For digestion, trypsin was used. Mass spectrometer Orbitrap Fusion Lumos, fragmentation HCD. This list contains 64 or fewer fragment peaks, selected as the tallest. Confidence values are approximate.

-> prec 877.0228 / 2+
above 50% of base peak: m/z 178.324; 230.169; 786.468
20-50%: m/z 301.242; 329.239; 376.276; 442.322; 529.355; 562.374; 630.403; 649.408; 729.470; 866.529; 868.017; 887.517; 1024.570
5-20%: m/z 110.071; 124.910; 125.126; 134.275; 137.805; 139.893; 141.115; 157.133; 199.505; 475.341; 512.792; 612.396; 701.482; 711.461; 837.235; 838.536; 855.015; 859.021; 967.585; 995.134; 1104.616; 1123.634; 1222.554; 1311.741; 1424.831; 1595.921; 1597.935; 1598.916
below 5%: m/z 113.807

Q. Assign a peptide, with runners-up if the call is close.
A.
  (tmt)-VLSTVHTHSSVK(tmt) | very strong, 99%

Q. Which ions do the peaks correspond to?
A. Imm-H 110.071, intact tag 230.169, a1 301.242, b1 329.239, y1 376.276, b2 442.322, y2 475.341, y7 2+ 512.792, b3 529.355, y3 562.374, b4-H2O 612.396, b4 630.403, y4 649.408, b5-H2O 711.461, b5 729.470, y5 786.468, a6 838.536, b6 866.529, precursor-H2O 2+ 868.017, y6 887.517, b7 967.585, y7 1024.570, y8 1123.634

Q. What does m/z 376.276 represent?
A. m/z 376.276 is labelled y1, which refers to the last residue (K), charge 1+.

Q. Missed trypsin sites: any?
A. The peptide contains none.